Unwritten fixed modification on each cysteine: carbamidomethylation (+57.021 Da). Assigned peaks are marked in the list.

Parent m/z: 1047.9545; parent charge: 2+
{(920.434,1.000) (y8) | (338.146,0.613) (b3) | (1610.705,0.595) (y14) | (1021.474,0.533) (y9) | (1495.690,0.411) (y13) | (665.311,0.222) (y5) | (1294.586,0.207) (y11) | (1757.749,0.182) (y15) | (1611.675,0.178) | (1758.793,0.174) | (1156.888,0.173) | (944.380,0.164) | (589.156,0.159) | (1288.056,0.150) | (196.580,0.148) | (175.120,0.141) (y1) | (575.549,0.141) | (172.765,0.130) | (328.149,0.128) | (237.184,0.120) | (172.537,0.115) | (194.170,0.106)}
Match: EAHFDSNCITPGTPFMDR [fairly high]
Molecular formula: C89H131N25O30S2 | Calculated mass: 2093.8935 Da | Share of listed intensity explained: 67% | Cleavages seen: 8 of 17 | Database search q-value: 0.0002 | Neutral mass: 2093.894 Da

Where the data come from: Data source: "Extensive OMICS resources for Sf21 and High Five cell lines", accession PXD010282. Species in the dataset: Spodoptera frugiperda and Trichoplusia ni. Cleavage enzyme: trypsin. Fragments with a clear isotope pattern were recalculated as singly charged ions.